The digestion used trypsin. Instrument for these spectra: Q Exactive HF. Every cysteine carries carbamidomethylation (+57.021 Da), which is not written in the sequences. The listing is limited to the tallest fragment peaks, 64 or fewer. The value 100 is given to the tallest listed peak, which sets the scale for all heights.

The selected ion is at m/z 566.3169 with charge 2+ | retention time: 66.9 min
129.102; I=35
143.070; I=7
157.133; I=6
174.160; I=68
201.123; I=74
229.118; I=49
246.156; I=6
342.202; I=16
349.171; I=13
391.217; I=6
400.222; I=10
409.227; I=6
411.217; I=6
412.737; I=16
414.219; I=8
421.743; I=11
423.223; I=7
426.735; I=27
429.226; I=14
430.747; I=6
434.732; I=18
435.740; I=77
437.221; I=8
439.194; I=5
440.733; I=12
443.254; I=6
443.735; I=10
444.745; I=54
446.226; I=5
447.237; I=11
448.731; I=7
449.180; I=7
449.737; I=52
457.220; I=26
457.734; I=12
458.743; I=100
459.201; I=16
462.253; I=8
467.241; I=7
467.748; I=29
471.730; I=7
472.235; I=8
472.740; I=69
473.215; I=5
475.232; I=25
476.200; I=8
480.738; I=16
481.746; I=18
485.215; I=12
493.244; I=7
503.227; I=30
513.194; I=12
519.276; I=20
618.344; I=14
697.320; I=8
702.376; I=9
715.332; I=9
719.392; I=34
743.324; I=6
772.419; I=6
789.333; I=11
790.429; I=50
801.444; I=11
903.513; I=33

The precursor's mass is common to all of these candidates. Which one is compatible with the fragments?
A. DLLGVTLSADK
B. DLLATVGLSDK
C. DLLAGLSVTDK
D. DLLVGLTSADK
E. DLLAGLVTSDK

Answer: B
b and y ions matched: 4 for A, 9 for B, 6 for C, 4 for D and 6 for E.

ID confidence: 0.99
Peak labels: y(1)-H2O+ (129.102); a(2)+ (201.123); b(2)+ (229.118); b(3)+ (342.202); y(3)+ (349.171); y(9)-H2O++ (443.254); y(4)+ (462.253); y(5)+ (519.276); y(6)+ (618.344); y(7)+ (719.392); y(8)-H2O+ (772.419); y(8)+ (790.429); y(9)+ (903.513)